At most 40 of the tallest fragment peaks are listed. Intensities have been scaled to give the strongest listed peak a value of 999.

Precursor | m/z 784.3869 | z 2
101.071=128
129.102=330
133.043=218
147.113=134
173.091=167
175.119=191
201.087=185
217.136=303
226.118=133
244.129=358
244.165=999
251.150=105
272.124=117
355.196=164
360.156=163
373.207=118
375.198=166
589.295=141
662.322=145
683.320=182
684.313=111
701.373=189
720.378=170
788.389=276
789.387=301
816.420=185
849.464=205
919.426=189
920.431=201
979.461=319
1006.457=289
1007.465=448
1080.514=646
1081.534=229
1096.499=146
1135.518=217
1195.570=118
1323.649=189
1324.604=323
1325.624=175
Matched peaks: 147.113 is y1 | 244.165 is y2 | 373.207 is y3 | 701.373 is y7 | 816.420 is y8 | 979.461 is y9 | 1080.514 is y10 | 1323.649 is y12 | 662.322 is y12(2+) | 360.156 is b3 | 589.295 is b5 | 1096.499 is b10 | 1195.570 is b11 | 1324.604 is b12 | 129.102 is y1-18 | 355.196 is y3-18 | 1007.465 is b9-18 | 217.136 is a2 | 244.129 is int. DK
First choice: MLDKTYDSAAVEPK
How sure: 0.99
Molecular formula: C68H110N16O24S | Theoretical neutral mass: 1566.7600 Da | Explained intensity: 58% | Backbone bonds with an ion: 10 of 13 | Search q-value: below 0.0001 | Residues the ladder does not order: M1-L2, S8-A10
Looks chimeric with: AEAC[Carbamidomethyl]QSMGGDALAER (2+, m/z 783.34): 175.119 is y1 | 201.087 is b2 | 272.124 is b3 | 375.198 is y3 | 788.389 is y8 | 919.426 is y9 | 1006.457 is y10

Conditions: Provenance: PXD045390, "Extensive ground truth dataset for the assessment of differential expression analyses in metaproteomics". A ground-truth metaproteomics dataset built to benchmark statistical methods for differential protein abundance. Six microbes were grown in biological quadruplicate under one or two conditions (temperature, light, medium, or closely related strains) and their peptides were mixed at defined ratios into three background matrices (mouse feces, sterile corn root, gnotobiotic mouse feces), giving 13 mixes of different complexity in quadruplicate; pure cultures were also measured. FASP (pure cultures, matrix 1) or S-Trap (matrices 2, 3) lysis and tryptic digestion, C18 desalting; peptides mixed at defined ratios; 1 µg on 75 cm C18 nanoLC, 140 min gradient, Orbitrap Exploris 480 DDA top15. Enzymatic digestion was performed using trypsin. The measurements used Orbitrap Exploris 480 as the mass spectrometer and HCD for fragmentation.